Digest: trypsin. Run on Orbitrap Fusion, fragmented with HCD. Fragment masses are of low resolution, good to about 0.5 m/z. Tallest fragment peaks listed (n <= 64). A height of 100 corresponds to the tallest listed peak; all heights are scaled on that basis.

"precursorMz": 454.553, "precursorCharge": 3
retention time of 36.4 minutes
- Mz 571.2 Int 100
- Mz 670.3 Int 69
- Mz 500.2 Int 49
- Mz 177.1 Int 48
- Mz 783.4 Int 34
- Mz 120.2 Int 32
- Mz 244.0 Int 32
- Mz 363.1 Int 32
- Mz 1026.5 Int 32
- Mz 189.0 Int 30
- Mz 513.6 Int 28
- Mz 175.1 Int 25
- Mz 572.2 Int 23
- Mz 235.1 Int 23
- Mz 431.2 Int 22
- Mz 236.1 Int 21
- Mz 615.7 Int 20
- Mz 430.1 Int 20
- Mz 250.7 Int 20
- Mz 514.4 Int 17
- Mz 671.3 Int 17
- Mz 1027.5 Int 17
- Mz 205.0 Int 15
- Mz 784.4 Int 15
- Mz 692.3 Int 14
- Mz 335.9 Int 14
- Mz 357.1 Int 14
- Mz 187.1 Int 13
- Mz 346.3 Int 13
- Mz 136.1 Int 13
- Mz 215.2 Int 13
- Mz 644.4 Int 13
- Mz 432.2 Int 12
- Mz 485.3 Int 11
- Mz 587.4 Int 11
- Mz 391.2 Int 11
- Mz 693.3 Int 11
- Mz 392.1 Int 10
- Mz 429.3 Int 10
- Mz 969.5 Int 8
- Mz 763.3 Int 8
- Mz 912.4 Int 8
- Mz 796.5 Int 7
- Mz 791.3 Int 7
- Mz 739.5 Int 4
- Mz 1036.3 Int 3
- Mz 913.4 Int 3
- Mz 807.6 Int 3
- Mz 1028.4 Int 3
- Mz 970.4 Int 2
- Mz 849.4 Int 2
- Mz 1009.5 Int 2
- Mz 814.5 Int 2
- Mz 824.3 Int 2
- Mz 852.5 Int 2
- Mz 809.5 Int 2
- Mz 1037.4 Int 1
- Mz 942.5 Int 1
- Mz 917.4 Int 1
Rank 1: MGFGGELVAHGMR (prob. 0.99)
Elemental formula: C58H92N18O16S2 | Explained intensity: 63% | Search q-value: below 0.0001 | Precursor neutral mass: 1360.637 Da | Stretches of unproven order: G11-M12
Peak identities: imm F = 120.2; y1 = 175.1; b2 = 189.0; y4++ = 250.7; y6++ = 335.9; y3 = 363.1; y9++ = 485.3; y4 = 500.2; y10++ = 513.6; y5 = 571.2; y5 isotope = 572.2; y11++ = 587.4; y12++ = 615.7; y6 = 670.3; y6 isotope = 671.3; b7 = 692.3; y7 = 783.4; y7 isotope = 784.4; b8 = 791.3; y8 = 912.4; y8 isotope = 913.4; y9 = 969.5; y9 isotope = 970.4; y10-NH3 = 1009.5; y10 = 1026.5; y10 isotope = 1027.5